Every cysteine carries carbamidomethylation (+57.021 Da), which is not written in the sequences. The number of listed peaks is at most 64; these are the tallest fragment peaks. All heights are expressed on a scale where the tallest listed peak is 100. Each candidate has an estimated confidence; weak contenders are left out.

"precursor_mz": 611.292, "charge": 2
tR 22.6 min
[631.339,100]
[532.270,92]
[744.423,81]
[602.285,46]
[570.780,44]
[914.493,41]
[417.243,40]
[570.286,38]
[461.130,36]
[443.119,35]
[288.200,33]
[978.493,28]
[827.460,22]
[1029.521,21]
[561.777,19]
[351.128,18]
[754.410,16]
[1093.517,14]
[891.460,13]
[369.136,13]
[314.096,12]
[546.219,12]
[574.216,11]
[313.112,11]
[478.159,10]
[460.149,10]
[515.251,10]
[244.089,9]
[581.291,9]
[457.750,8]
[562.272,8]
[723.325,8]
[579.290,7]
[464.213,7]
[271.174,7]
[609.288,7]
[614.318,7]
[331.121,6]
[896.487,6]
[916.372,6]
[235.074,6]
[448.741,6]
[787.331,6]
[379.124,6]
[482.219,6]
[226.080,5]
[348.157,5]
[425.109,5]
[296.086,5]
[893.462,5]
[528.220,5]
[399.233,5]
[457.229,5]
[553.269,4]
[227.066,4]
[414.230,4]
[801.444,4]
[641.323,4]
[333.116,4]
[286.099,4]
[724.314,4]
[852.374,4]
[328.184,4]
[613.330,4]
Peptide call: QDSM[Oxidation]LVDELR
Estimated confidence: near certain
PTMs: oxidation on M4 | Chemical formula: C49H84N14O20S | Calculated monoisotopic mass: 1220.5707 Da | Cleavages seen: 8 of 9 | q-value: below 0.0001 | Precursor neutral mass: 1220.569 Da
Labelled peaks:
[631.339,100] = y5
[532.270,92] = y4
[744.423,81] = y6
[602.285,46] = prec-H2O++
[570.780,44] = none
[914.493,41] = y8-CH4SO
[417.243,40] = y3
[570.286,38] = none
[461.130,36] = b4-NH3
[443.119,35] = none
[288.200,33] = y2
[978.493,28] = y8
[827.460,22] = y7-CH4SO
[1029.521,21] = y9-CH4SO
[561.777,19] = none
[351.128,18] = none
[754.410,16] = none
[1093.517,14] = y9
[891.460,13] = y7
[369.136,13] = none
[314.096,12] = b3-NH3
[546.219,12] = none
[574.216,11] = b5-NH3
[313.112,11] = b3-H2O
[478.159,10] = b4
[460.149,10] = b4-H2O
[515.251,10] = y4-NH3
[244.089,9] = b2
[581.291,9] = none
[457.750,8] = none
[562.272,8] = none
[723.325,8] = none
[579.290,7] = prec-CH4SO++
[464.213,7] = none
[271.174,7] = y2-NH3
[609.288,7] = none
[614.318,7] = y5-NH3
[331.121,6] = b3
[896.487,6] = none
[916.372,6] = b8-H2O
[235.074,6] = internal-SM[Oxidation]
[448.741,6] = none
[787.331,6] = b7-H2O
[379.124,6] = none
[482.219,6] = none
[226.080,5] = b2-H2O
[348.157,5] = internal-SM[Oxidation]L
[425.109,5] = none
[296.086,5] = none
[893.462,5] = none
[528.220,5] = none
[399.233,5] = y3-H2O
[457.229,5] = internal-LVDE
[553.269,4] = none
[227.066,4] = b2-NH3
[414.230,4] = none
[801.444,4] = none
[641.323,4] = none
[333.116,4] = none
[286.099,4] = none
[724.314,4] = none
[852.374,4] = none
[328.184,4] = internal-LVD
[613.330,4] = y5-H2O

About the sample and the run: Organism of origin: Mus musculus. The sample: material: spleen macrophages; health: beta-thalassemia; genotype: Hbbth3/+ (heterozygous beta1/beta2 globin deletion). Proteins were subjected to digestion with trypsin. Measured on timsTOF Pro 2.